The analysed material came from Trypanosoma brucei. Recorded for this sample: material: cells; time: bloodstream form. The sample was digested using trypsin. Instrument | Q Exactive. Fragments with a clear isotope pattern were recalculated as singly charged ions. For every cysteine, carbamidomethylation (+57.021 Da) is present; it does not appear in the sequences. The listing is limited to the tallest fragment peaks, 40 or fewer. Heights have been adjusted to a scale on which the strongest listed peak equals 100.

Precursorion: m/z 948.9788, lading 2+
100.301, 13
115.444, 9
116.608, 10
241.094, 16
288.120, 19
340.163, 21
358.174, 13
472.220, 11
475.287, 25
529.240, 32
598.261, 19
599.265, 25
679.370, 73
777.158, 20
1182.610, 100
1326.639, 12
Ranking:
#1 [-17.0265]-QFVGGGSVSTAMLGFSQLK - 90%
Molecular formula: C85H133N21O26S; Share of listed intensity explained: 74%; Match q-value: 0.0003; From protein: Archaic translocase outer mitochondrial membrane 40 (Tb09.211.1240, Q38E31); Protein positions: 293-311; Measured neutral mass: 1895.943 Da; Stretches of unproven order: Q1-V3, S7-V8, S9-L13, G14-F15, S16-K19
Peak annotations:
100.301, 13 [?]
115.444, 9 [?]
116.608, 10 [?]
241.094, 16 [b2-H2O]
288.120, 19 [?]
340.163, 21 [b3-H2O]
358.174, 13 [b3]
472.220, 11 [b5]
475.287, 25 [y4]
529.240, 32 [b6]
598.261, 19 [b7-H2O]
599.265, 25 [?]
679.370, 73 [y6]
777.158, 20 [?]
1182.610, 100 [y11]
1326.639, 12 [?]